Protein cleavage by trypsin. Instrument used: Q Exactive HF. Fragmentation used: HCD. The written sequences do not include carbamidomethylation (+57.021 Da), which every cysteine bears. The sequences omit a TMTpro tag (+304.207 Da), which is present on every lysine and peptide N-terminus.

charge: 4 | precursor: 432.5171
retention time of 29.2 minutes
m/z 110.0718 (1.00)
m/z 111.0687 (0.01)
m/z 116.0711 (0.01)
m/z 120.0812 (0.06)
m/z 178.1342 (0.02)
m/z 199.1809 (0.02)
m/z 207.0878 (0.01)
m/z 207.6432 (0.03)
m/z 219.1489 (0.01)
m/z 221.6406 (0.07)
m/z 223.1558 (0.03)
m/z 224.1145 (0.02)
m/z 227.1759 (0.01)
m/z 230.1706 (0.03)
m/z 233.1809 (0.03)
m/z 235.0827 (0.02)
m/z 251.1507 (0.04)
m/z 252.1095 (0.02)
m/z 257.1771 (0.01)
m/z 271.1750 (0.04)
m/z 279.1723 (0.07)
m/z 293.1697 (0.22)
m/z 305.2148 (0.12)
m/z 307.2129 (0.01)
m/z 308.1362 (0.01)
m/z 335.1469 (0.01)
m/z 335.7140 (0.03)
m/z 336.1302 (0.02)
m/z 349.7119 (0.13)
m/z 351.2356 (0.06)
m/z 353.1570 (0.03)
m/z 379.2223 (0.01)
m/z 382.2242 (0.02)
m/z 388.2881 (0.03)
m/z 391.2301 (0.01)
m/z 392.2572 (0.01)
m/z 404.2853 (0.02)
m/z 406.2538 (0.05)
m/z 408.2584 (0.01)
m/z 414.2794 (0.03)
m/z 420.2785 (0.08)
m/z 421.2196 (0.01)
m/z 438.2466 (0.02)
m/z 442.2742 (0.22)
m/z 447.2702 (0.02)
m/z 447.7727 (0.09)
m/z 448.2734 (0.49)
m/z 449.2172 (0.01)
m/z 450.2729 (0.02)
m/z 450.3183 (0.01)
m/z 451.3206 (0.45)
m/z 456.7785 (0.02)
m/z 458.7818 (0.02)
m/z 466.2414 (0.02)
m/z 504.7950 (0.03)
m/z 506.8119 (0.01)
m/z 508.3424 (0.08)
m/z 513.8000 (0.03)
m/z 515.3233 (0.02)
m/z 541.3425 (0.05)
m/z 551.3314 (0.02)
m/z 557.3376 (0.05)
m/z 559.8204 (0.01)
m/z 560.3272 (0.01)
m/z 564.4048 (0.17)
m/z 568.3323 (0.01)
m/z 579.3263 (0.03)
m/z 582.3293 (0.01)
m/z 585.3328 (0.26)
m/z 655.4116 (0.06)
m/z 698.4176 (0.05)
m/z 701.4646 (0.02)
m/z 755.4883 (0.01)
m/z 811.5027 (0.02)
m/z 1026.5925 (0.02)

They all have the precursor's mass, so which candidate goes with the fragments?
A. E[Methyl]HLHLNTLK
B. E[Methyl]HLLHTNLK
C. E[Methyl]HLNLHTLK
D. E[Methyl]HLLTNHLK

D, E[Methyl]HLLTNHLK. Matching b and y ions: 9 for A, 12 for B, 9 for C and 18 for D.

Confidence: 90%
Assigned peaks: 451.3206 -> y1 | 564.4048 -> y2 | 701.4646 -> y3 | 351.2356 -> y3²⁺ | 408.2584 -> y4²⁺ | 458.7818 -> y5²⁺ | 515.3233 -> y6²⁺ | 448.2734 -> b1 | 585.3328 -> b2 | 293.1697 -> b2²⁺ | 698.4176 -> b3 | 349.7119 -> b3²⁺ | 811.5027 -> b4 | 406.2538 -> b4²⁺ | 456.7785 -> b5²⁺ | 1026.5925 -> b6 | 513.8000 -> b6²⁺ | 582.3293 -> b7²⁺ | 450.2729 -> y5-NH3²⁺ | 506.8119 -> y6-NH3²⁺ | 447.7727 -> b5-H2O²⁺ | 504.7950 -> b6-H2O²⁺ | 420.2785 -> a1 | 557.3376 -> a2 | 199.1809 -> internal-LL-CO | 223.1558 -> internal-HL-CO | 224.1145 -> internal-NH-CO | 227.1759 -> internal-LL | 251.1507 -> internal-HL | 252.1095 -> internal-NH | 335.1469 -> internal-TNH-H2O | 353.1570 -> internal-TNH | 466.2414 -> internal-LTNH | 110.0718 -> immonium H | 305.2148 -> cleaved tag